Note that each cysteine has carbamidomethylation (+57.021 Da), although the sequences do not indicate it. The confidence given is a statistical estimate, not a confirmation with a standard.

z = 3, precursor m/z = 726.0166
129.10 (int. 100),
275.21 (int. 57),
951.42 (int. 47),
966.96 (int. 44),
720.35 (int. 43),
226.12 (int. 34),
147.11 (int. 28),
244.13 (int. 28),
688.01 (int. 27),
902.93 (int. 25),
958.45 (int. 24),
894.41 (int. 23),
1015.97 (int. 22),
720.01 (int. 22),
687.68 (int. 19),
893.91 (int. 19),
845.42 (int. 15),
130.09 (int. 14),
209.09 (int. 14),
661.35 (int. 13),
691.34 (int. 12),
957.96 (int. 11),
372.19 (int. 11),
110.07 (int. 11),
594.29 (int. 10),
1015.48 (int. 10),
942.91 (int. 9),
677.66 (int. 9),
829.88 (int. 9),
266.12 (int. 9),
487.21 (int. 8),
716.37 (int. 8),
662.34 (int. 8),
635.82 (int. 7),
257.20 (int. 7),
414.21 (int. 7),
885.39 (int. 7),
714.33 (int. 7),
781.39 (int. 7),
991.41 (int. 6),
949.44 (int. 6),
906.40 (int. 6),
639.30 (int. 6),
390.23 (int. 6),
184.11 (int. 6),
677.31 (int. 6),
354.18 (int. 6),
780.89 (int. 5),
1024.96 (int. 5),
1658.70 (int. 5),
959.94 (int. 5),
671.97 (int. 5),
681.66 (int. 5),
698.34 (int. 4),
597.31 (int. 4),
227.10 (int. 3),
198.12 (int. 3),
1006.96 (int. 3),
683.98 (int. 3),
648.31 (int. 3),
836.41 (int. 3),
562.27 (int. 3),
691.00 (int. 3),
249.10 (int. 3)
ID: DKQDEEQRLKEEEEDKK [almost certain]
Chemical formula: C88H146N26O38
Calculated mass: 2175.0291 Da
Precursor error: -0.5 ppm
Cleavages seen: 11 of 16
From protein: Calreticulin (CALR, P27797)
Position in protein: 359-375
Protein's organism: Homo sapiens
Residues whose order the peaks leave open: Q7-K10
Peak annotations:
129.10: y1-H2O
275.21: y2
951.42: b15^2+
966.96: y15^2+
720.35: prec-NH3^3+
226.12: b2-H2O
147.11: y1
244.13: b2
688.01: y16^3+ isotope
902.93: y14^2+
958.45: y15-NH3^2+
894.41: y14-NH3^2+
1015.97: b16^2+ isotope
720.01: prec-H2O^3+
687.68: y16^3+
893.91: b14^2+
845.42: y13^2+
130.09: y1-NH3
691.34: b11-H2O^2+
957.96: y15-H2O^2+
372.19: b3
1015.48: b16^2+
942.91: b15-NH3^2+
487.21: b4
716.37: y11^2+
635.82: b10^2+
257.20: y2-H2O
885.39: b14-NH3^2+
781.39: y12^2+ isotope
906.40: y7
390.23: y3
354.18: b3-H2O
780.89: y12^2+
227.10: b2-NH3
1006.96: b16-NH3^2+
648.31: y5
836.41: y13-H2O^2+

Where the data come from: The analysed material came from Homo sapiens. Experimental condition: material: cells; extract: HLA class I bound peptides (immunoprecipitation); fraction: SCX fraction 2. The data were collected using HCD fragmentation.